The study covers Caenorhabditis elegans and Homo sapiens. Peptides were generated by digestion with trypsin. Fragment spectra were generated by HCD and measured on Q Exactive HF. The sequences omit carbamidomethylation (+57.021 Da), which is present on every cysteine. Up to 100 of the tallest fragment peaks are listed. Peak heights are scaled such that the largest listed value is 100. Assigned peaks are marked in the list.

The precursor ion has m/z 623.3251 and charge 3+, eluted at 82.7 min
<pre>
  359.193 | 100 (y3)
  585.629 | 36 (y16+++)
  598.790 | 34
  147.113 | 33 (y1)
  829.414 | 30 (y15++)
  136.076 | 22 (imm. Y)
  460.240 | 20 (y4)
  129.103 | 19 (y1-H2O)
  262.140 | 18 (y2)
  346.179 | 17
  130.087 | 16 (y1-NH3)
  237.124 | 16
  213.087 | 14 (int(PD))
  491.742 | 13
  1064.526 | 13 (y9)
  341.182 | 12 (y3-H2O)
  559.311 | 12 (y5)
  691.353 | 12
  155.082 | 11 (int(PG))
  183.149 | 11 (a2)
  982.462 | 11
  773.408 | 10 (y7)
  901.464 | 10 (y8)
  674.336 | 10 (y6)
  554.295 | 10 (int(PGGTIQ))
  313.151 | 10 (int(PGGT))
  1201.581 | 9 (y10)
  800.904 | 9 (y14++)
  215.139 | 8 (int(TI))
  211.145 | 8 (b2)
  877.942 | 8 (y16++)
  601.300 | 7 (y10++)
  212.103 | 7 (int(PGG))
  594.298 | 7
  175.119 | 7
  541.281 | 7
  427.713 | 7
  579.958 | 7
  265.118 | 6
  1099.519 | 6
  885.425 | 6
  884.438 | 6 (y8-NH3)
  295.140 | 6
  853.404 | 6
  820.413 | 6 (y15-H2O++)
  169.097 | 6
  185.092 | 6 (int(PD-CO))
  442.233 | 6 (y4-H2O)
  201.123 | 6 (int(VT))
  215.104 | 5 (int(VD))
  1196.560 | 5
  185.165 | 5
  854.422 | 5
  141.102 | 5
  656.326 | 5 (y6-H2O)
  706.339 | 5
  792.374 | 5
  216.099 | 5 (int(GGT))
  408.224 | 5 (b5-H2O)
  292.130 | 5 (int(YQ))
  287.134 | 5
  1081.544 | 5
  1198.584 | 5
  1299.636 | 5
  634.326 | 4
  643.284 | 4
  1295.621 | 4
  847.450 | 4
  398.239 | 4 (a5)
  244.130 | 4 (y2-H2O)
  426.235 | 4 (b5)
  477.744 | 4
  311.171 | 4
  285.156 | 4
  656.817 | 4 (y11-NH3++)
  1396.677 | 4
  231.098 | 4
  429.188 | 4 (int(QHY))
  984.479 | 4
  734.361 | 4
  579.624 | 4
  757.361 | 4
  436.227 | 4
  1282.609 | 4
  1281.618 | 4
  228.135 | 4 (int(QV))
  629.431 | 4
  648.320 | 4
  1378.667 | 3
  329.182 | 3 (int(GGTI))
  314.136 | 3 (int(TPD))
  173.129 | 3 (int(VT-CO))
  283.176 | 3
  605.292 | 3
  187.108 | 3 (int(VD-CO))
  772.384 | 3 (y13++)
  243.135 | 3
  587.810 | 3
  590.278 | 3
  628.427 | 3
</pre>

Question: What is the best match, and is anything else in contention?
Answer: IPGGTIQHYQVDVTPDK
Posterior probability: 99%